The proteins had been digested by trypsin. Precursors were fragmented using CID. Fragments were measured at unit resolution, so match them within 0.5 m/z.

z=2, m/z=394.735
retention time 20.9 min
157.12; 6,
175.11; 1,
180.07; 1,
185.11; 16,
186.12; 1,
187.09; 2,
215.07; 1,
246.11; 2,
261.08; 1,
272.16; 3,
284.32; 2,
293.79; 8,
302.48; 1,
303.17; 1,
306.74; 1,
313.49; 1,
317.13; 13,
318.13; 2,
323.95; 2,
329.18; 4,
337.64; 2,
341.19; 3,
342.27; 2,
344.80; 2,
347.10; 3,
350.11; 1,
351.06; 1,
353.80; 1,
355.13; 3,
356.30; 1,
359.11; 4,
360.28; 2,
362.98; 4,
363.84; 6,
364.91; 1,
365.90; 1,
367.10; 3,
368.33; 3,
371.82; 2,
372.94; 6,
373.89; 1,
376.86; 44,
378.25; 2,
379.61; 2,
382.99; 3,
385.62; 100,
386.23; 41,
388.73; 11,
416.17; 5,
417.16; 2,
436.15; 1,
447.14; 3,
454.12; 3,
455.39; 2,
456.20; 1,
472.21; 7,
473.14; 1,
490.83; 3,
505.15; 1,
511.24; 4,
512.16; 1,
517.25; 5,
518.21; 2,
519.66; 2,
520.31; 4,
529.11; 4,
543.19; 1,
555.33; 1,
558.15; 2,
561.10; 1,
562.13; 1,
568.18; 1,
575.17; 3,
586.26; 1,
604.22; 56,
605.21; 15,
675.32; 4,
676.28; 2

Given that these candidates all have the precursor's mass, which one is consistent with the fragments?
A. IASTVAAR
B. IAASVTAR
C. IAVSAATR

(A)
b and y ions matched in the spectrum: 13 for A, 8 for B and 8 for C.

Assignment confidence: secure, 99%
Assignments: 185.11 (b2) | 246.11 (y2) | 272.16 (b3) | 317.13 (y3) | 355.13 (b4-H2O) | 385.62 (precursor-H2O++) | 416.17 (y4) | 454.12 (b5-H2O) | 472.21 (b5) | 473.14 (b5 isotope) | 517.25 (y5) | 518.21 (y5 isotope) | 604.22 (y6) | 605.21 (y6 isotope) | 675.32 (y7) | 676.28 (y7 isotope)